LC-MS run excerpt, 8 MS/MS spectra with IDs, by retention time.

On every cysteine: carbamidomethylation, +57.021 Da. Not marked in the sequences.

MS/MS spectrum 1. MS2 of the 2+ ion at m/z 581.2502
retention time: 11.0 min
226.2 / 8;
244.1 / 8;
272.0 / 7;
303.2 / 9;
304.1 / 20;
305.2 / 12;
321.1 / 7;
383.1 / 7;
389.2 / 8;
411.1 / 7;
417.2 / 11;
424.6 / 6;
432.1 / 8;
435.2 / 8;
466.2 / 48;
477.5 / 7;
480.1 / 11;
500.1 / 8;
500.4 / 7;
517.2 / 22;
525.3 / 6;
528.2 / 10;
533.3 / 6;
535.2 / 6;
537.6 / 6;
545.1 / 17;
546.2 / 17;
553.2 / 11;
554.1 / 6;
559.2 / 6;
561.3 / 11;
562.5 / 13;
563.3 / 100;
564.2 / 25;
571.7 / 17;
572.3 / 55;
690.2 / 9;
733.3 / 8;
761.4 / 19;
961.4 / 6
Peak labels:
304.1,y2
432.1,y3
561.3,y4
690.2,y5
761.4,y6
961.4,y8
517.2,y9^2+
272.0,b3
383.1,b4-H2O
244.1,a3
572.3,precursor-H2O^2+
Peptide call: EAAEAEEQER
Estimated confidence: 0.99
Runners-up: none in contention
Precursor error: -7.5 ppm

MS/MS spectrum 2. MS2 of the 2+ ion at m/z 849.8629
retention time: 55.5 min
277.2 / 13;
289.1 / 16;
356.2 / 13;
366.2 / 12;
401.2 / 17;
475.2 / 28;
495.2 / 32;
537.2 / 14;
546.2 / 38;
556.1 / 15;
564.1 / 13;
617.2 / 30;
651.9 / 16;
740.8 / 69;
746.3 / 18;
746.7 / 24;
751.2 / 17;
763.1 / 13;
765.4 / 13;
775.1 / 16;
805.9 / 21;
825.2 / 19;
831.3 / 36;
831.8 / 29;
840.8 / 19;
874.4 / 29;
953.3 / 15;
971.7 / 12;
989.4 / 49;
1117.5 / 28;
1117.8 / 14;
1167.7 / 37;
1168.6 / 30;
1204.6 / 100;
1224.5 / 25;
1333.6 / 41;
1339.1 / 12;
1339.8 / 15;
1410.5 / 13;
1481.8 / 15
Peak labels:
289.1,y3
475.2,y5
546.2,y6
617.2,y7
746.3,y8
874.4,y9
989.4,y10
1117.5,y11
1204.6,y12
1333.6,y13
740.8,y14^2+
366.2,b3
495.2,b4
825.2,b7
953.3,b8
1224.5,b11
1410.5,b13
564.1,b5-H2O
840.8,precursor-H2O^2+
Peptide call: SMFESQDQEAADAAAK
Estimated confidence: 0.99
Runners-up: none in contention
Precursor error: -5.3 ppm

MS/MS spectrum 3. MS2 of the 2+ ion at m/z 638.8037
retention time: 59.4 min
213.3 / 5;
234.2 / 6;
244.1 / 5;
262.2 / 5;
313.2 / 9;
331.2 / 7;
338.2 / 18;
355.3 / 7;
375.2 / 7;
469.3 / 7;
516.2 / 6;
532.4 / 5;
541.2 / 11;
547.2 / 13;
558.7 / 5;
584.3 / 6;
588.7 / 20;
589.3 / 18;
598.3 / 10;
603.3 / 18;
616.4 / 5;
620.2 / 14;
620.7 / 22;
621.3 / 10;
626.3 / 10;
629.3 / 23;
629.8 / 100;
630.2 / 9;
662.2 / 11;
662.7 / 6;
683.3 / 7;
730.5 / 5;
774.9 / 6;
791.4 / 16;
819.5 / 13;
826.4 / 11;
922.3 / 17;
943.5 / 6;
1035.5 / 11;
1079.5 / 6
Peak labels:
234.2,y2
547.2,y5
662.2,y6
791.4,y7
922.3,y8
1035.5,y9
355.3,b3
331.2,y3-H2O
338.2,b3-NH3
469.3,b4-NH3
598.3,b5-NH3
629.8,precursor-H2O^2+
Peptide call: QLLMEDPTDSK
Estimated confidence: 0.99
Runners-up: none in contention
Precursor error: -6.9 ppm

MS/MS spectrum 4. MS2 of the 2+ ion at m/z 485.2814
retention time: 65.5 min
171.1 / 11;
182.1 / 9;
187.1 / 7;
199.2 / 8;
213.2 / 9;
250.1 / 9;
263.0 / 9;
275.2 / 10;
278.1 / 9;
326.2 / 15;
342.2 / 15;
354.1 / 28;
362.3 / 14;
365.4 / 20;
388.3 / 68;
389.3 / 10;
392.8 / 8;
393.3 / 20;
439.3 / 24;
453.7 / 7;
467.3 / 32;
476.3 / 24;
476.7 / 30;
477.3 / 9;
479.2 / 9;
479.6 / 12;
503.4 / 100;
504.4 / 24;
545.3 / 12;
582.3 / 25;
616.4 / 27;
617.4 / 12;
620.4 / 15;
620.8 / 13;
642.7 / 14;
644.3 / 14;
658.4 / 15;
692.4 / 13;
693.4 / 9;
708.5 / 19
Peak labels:
275.2,y2
388.3,y3
503.4,y4
616.4,y5
365.4,y6^2+
354.1,b3
467.3,b4
582.3,b5
326.2,a3
476.3,precursor-H2O^2+
389.3,y3 isotope
504.4,y4 isotope
617.4,y5 isotope
Peptide call: [-17.0265]-QELIDLKK
Estimated confidence: 0.98
Runners-up: none in contention
Precursor error: -6.2 ppm

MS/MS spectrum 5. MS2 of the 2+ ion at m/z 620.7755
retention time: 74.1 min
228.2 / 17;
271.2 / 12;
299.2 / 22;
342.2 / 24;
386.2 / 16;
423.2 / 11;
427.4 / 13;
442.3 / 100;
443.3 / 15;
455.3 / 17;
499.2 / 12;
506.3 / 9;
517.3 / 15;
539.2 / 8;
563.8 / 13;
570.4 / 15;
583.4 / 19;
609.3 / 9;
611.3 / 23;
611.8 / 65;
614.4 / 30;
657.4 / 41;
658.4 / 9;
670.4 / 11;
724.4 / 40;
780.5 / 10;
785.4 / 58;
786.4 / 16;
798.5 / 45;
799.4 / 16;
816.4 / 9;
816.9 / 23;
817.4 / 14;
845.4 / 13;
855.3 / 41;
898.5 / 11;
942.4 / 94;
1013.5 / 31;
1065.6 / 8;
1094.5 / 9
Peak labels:
423.2,y3
609.3,y5
724.4,y6
855.3,y7
942.4,y8
1013.5,y9
563.8,y10^2+
228.2,b3
299.2,b4
386.2,b5
517.3,b6
1094.5,b11
583.4,y11-H2O^2+
499.2,b6-H2O
271.2,a4
611.8,precursor-H2O^2+
Peptide call: GGLASMDDAFEK
Estimated confidence: 0.99
Runners-up: none in contention
Precursor error: -6.2 ppm

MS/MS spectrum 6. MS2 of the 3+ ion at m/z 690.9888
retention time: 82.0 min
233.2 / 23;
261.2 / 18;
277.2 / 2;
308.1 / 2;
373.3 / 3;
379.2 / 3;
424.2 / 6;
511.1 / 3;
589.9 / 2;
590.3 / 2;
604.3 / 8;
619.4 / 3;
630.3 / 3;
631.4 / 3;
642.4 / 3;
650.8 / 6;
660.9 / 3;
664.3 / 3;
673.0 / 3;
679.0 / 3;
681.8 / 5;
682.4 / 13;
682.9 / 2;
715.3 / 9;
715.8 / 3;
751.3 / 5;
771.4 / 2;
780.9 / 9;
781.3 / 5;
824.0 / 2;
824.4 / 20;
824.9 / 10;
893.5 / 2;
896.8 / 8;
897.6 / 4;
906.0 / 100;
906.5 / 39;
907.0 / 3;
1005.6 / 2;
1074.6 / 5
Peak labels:
751.3,y7
893.5,y9
650.8,y13^2+
715.3,y14^2+
780.9,y15^2+
824.4,y16^2+
906.0,y17^2+
261.2,b2
424.2,b3
511.1,b4
771.4,b6
589.9,b10^2+
660.9,b12^2+
233.2,a2
Peptide call: FLYSMEGVNHAAAM[+15.9949]TGEVK
Estimated confidence: 0.90
Runners-up: none in contention
Precursor error: -5.1 ppm

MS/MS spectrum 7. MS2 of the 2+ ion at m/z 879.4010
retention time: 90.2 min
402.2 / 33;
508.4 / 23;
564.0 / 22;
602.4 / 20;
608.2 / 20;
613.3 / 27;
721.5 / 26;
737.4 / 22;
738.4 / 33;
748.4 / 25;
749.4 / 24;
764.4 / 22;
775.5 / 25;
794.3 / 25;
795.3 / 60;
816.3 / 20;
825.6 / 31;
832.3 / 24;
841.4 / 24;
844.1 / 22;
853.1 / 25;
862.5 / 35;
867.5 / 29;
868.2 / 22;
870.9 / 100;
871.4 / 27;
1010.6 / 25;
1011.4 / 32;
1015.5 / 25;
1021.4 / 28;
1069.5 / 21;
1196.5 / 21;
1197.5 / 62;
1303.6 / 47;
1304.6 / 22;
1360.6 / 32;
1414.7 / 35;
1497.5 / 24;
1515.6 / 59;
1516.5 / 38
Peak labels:
402.2,y4
737.4,y7
794.3,y8
1010.6,y10
1196.5,y11
748.4,b6
1021.4,b9
871.4,precursor-NH3^2+
Peptide call: GVIEYWESGGDYGTPK
Estimated confidence: 0.90
Runners-up: none in contention
Precursor error: -4.0 ppm

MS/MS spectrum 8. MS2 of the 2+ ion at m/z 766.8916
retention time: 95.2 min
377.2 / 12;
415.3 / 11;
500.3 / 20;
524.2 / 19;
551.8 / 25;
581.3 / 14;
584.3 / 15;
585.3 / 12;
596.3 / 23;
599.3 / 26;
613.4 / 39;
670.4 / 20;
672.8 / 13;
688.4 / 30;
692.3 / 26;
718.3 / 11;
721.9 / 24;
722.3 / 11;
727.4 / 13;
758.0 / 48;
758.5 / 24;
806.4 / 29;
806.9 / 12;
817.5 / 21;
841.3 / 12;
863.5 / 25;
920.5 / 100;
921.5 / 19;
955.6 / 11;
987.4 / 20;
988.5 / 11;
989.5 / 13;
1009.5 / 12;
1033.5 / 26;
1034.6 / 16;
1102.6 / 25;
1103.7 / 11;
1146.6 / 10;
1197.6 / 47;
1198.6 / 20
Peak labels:
377.2,y3
524.2,y4
692.3,y6
806.4,y7
863.5,y8
920.5,y9
1033.5,y10
1146.6,y11
500.3,b5
613.4,b6
670.4,b7
727.4,b8
1009.5,b11
758.0,precursor-H2O^2+
1034.6,y10 isotope
Peptide call: GTDILLGGNPAFMAR
Estimated confidence: 0.99
Runners-up: none in contention
Precursor error: -8.5 ppm

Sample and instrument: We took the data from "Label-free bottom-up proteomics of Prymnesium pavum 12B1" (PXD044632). Organism of origin: Prymnesium parvum. Recorded for this sample: strain: 12B1; material: lyophilized cell pellet; extract: tryptic peptides (urea/SDS lysate). Digestion was done with trypsin. MS/MS on Orbitrap Fusion, fragmentation by CID. Fragments were measured at unit resolution, so match them within 0.5 m/z.